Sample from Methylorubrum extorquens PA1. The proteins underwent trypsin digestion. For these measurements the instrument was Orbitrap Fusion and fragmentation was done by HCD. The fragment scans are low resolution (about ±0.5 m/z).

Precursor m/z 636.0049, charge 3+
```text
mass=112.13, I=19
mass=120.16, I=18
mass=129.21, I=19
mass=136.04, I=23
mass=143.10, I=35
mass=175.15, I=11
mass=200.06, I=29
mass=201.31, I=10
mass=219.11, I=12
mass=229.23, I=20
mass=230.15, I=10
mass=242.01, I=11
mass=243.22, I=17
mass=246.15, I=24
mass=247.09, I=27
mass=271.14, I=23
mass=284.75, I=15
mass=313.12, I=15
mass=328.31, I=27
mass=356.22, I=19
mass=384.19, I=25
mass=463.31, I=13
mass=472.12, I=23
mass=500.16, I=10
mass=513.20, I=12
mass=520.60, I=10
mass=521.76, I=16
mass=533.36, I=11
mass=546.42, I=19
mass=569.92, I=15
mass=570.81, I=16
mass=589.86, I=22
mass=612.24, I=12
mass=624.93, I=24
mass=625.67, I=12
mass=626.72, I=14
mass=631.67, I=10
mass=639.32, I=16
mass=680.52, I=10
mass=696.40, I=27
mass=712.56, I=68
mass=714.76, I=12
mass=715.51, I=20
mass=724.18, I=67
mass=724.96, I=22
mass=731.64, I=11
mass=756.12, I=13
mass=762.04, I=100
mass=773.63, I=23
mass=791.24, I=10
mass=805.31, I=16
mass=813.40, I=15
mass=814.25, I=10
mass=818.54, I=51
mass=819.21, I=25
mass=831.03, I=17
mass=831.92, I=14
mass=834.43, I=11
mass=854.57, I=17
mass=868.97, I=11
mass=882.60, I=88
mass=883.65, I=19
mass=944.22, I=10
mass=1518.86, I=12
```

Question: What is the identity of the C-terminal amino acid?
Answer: K (lysine).

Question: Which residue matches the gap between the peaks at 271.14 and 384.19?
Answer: With a residue mass of 113.08, leucine or isoleucine (L/I) matches the gap of 113.05.

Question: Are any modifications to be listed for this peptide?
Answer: Yes, report carbamidomethylation on C15.

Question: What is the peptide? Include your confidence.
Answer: AAGAIVNAVDRPHLC[Carbamidomethyl]DVK (confidence 99%)

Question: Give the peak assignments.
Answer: 246.15 (y2+), 712.56 (y12++), 762.04 (y13++), 818.54 (y14++), 882.60 (y16++), 143.10 (b2+), 200.06 (b3+), 271.14 (b4+), 384.19 (b5+), 773.63 (b15++), 831.03 (b16++), 356.22 (a5+)

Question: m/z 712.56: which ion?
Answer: m/z 712.56 corresponds to y12++, i.e. the last 12 residues (NAVDRPHLCDVK), charge 2+.